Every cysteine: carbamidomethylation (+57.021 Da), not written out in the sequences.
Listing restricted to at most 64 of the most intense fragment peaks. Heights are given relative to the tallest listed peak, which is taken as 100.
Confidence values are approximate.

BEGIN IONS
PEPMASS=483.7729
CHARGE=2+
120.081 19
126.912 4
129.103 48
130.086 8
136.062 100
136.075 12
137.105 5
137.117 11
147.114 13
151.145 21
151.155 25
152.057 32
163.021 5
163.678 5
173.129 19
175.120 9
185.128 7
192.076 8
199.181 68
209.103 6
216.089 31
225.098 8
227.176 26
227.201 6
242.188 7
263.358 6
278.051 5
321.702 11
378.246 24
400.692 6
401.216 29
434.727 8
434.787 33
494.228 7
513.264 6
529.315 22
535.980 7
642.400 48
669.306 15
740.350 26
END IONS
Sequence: LLLKGS[+79.9663]QK (0.99)
Chemical formula: C40H76N11O14P; Mass error: +0.2 ppm; Share of listed intensity explained: 48%; Protein's organism: Homo sapiens
Peak annotations: y1-H2O 129.10, y1-NH3 130.09, y1 147.11, a2 199.18, b2 227.18, int. LK 242.19, y6-H3PO4 2+ 321.70, y7-H3PO4 2+ 378.25, y4-H3PO4 401.22, p-H3PO4 2+ 434.79, y5-H3PO4 529.32, y6-H3PO4 642.40, y6 740.35

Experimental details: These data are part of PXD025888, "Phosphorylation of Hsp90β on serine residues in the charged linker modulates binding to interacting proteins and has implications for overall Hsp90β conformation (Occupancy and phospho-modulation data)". The sample material stems from Homo sapiens. The peptides were measured on Orbitrap Fusion.